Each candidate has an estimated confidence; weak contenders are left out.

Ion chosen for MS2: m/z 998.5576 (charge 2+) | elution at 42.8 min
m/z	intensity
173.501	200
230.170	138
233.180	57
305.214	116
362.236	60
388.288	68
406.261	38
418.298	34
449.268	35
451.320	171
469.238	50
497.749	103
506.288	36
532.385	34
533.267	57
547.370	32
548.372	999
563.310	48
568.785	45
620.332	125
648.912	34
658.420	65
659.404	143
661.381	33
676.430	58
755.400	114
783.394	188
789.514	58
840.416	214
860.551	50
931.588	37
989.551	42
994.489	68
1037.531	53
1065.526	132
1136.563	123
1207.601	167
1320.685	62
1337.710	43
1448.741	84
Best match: (tmtpro)-GSGGGYGPGAAALQPK(tmtpro)
Estimated probability: 0.99
Competing matches: none
Molecular formula: C76[13C]14H144N20[15N]4O26
Theoretical neutral mass: 1995.1035 Da
Error: -1.4 ppm
Share of listed intensity explained: 77%
Cleavages seen: 14 of 15
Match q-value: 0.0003
Species: Rattus norvegicus
Observed mass: 1995.101 Da
Order not fixed by the main ion series: P8-G9
Ion assignments:
173.501	200	unassigned
230.170	138	unassigned
233.180	57	unassigned
305.214	116	intact tag
362.236	60	b1
388.288	68	unassigned
406.261	38	unassigned
418.298	34	unassigned
449.268	35	b2
451.320	171	y1
469.238	50	unassigned
497.749	103	unassigned
506.288	36	b3
532.385	34	unassigned
533.267	57	unassigned
547.370	32	unassigned
548.372	999	y2
563.310	48	b4
568.785	45	unassigned
620.332	125	b5
648.912	34	unassigned
658.420	65	y3-H2O
659.404	143	y3-NH3
661.381	33	unassigned
676.430	58	y3
755.400	114	a6
783.394	188	b6
789.514	58	y4
840.416	214	b7
860.551	50	y5
931.588	37	y6
989.551	42	precursor-H2O^2+
994.489	68	b9
1037.531	53	a10
1065.526	132	b10
1136.563	123	b11
1207.601	167	b12
1320.685	62	b13
1337.710	43	unassigned
1448.741	84	b14

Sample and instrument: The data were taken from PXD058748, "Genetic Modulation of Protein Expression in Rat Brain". organism=Rattus norvegicus. Sample conditions: material: whole brain. Cleaved with trypsin. Spectra were acquired by HCD fragmentation; the instrument was Orbitrap Fusion.